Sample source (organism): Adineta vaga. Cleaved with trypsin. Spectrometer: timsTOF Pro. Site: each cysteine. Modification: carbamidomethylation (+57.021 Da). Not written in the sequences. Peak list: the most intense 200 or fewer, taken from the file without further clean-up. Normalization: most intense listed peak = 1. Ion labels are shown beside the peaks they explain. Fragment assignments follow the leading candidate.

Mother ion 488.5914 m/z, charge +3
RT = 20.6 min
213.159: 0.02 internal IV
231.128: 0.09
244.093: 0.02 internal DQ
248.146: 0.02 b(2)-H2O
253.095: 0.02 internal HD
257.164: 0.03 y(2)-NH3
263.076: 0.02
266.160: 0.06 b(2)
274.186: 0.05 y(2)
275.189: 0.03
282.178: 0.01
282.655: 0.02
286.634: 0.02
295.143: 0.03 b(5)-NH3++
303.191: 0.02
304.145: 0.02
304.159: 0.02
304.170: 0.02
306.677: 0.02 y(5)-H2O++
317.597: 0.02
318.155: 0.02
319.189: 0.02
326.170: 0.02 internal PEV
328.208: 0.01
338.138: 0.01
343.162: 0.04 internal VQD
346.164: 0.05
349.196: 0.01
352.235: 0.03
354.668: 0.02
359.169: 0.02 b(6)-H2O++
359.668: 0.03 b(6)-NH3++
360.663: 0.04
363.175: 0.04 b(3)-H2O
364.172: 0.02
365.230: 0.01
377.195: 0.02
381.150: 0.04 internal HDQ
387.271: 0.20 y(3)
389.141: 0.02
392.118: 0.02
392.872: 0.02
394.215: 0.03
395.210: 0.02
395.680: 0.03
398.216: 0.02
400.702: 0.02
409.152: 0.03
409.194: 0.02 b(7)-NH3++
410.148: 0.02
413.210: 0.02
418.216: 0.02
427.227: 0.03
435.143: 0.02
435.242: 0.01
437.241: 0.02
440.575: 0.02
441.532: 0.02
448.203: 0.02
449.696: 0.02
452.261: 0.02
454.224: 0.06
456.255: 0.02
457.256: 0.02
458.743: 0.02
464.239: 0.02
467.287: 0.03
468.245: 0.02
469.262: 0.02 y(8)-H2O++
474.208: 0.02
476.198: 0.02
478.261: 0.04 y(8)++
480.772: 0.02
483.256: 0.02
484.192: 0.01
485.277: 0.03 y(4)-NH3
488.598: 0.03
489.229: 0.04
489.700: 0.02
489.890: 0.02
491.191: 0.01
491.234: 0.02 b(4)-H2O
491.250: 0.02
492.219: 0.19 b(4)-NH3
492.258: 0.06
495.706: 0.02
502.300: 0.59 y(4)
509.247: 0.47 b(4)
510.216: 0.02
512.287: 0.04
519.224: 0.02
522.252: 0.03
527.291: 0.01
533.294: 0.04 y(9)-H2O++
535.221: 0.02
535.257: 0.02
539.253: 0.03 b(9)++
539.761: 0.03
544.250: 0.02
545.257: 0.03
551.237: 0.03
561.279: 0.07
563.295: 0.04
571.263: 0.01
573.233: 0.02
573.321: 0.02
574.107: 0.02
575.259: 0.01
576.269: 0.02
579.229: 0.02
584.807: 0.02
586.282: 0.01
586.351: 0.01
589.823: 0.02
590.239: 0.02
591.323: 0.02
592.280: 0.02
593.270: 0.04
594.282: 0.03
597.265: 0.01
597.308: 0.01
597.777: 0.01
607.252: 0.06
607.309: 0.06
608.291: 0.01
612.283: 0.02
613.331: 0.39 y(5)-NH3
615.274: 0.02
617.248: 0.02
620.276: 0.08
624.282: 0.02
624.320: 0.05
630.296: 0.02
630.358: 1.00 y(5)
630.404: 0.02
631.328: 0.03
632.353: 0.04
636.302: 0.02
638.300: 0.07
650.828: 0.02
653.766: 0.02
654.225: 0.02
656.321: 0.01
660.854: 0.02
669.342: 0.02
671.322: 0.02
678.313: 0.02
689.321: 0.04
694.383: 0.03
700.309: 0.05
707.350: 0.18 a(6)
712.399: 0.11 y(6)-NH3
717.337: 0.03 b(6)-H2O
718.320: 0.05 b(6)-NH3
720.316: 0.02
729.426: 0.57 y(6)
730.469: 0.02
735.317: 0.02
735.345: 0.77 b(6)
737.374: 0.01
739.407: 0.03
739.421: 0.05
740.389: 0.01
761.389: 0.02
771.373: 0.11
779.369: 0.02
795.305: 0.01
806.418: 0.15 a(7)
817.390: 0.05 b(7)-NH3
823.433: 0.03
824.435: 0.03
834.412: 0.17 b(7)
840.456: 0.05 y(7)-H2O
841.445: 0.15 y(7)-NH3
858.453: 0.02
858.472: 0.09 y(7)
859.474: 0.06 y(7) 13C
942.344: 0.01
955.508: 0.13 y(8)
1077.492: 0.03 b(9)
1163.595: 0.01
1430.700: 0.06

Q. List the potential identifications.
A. KHDQPEVQDIVR
How sure: 0.99

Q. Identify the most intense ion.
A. Assignment for m/z 630.358: y(5), i.e. the last 5 residues (QDIVR), charge 1+.

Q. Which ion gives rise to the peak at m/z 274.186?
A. The peak at m/z 274.186 is y(2): the last 2 residues (VR), charge 1+.